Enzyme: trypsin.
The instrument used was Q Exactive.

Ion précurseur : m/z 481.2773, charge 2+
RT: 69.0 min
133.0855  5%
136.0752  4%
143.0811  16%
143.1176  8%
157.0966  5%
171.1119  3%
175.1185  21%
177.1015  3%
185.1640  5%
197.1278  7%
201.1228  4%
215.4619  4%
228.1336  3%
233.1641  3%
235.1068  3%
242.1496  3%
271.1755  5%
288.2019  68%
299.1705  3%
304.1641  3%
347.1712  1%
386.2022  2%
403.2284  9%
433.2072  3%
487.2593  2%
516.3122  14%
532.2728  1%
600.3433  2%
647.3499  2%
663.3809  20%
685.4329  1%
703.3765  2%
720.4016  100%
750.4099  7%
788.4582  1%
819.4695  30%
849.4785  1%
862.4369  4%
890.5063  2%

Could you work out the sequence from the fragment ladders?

The neutral mass calculated from the precursor m/z 481.2773 and charge 2+ is 960.540 Da.

From a start of water plus a proton (19.018), the y ions read from the C-terminal end:
y1 175.1185: +156.1007 = R
y2 288.2019: +113.0834 = L/I
y3 403.2284: +115.0265 = D
y4 516.3122: +113.0838 = L/I
y5 663.3809: +147.0687 = F
y6 720.4016: +57.0207 = G
y7 819.4695: +99.0679 = V
y8 890.5063: +71.0368 = A
Last y ion to MH+: 71.04 = A

b ladder (N-terminus first), start = proton (1.007):
b2 143.0811: +142.0738 = maybe A + A
b3 242.1496: +99.0685 = V
b4 299.1705: +57.0209 = G

The match is AAVGFLDLR (calculated mass 960.539 Da). The mass differences alone cannot distinguish L from I.

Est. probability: 0.99
Ion assignments: 143.0811 is b_2+; 143.1176 is int(AV-CO); 157.0966 is int(VG); 171.1119 is int(AV); 175.1185 is y_1+; 228.1336 is int(AVG); 242.1496 is b_3+; 271.1755 is y_2-NH3+; 288.2019 is y_2+; 299.1705 is b_4+; 304.1641 is int(VGF); 386.2022 is y_3-NH3+; 403.2284 is y_3+; 433.2072 is int(GFLD); 516.3122 is y_4+; 663.3809 is y_5+; 703.3765 is y_6-NH3+; 720.4016 is y_6+; 819.4695 is y_7+; 890.5063 is y_8+